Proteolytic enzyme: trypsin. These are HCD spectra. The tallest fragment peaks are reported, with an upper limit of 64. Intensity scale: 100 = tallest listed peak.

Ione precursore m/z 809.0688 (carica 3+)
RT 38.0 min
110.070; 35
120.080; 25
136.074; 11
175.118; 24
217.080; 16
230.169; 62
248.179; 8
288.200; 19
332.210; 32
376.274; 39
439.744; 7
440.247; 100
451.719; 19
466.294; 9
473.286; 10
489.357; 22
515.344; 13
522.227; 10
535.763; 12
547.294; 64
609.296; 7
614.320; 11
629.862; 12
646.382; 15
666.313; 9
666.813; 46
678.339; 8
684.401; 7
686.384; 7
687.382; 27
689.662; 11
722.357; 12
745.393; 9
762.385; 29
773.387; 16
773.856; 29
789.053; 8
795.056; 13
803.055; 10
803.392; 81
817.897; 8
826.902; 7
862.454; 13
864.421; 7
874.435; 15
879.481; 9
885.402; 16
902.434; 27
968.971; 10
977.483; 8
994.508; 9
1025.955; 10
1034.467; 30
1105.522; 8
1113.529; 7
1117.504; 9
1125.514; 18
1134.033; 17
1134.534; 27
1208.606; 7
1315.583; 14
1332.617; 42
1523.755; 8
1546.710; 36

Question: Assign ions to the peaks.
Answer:
376.27 → y(1) +K[+229.1629]
332.21 → y(3) 2+ +MR
879.48 → y(5) +SE
440.25 → y(5) 2+
994.51 → y(6) +D
547.29 → y(7) 2+ +V
1208.61 → y(8) +D
678.34 → y(9) 2+ +F
1523.76 → y(11) +PA
762.39 → y(11) 2+
826.90 → y(12) 2+ +E
689.66 → y(15) 3+ +REE
773.39 → b(4)
902.43 → b(5) +E
451.72 → b(5) 2+
535.76 → b(7) 2+ +PA
609.30 → b(8) 2+ +F
1332.62 → b(9) +D
666.81 → b(9) 2+
1546.71 → b(11) +VD
773.86 → b(11) 2+
515.34 → y(2)-NH3
646.38 → y(3)-NH3
862.45 → y(5)-NH3
977.48 → y(6)-NH3
817.90 → y(12)-H2O 2+
885.40 → b(5)-NH3
1315.58 → b(9)-NH3
745.39 → a(4)
874.44 → a(5)
803.06 → p-H2O 3+
803.39 → p-NH3 3+
217.08 → internal SE
120.08 → imm. F
230.17 → cleaved tag

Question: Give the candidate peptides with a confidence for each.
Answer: [+229.1629]-EREEEPAFDVDSEMRK[+229.1629] [0.99]